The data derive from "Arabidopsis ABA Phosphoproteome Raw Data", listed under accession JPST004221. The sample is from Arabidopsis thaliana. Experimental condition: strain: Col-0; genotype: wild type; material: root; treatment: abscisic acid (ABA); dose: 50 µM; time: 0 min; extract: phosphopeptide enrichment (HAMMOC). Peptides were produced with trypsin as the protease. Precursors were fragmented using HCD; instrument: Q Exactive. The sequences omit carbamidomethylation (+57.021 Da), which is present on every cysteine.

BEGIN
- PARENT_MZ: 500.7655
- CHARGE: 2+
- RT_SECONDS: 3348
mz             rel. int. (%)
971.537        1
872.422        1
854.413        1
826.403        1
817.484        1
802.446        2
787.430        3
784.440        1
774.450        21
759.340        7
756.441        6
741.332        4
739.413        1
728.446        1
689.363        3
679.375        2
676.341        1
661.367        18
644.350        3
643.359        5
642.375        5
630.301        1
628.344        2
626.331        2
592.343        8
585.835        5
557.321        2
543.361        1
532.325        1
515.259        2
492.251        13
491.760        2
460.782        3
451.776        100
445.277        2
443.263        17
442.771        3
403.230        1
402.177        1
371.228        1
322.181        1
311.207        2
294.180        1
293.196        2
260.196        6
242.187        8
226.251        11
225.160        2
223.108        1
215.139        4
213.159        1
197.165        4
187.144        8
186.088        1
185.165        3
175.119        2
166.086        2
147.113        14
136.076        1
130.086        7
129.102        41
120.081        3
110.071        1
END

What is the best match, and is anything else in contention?
KIS(ph)FGQLK, firm, 99%

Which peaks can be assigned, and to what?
{"147.113": "y1", "260.196": "y2", "445.277": "y4", "592.343": "y5", "759.340": "y6", "872.422": "y7", "242.187": "b2", "741.332": "b6", "854.413": "b7", "129.102": "y1-18", "130.086": "y1-17", "371.228": "y3-17", "661.367": "y6-98", "774.450": "y7-98", "225.160": "b2-17", "311.207": "b3-98", "643.359": "b6-98", "322.181": "b6-98^2", "756.441": "b7-98", "451.776": "parent-98^2", "491.760": "parent-18^2", "492.251": "parent-17^2", "186.088": "int GQ", "120.081": "imm(F)"}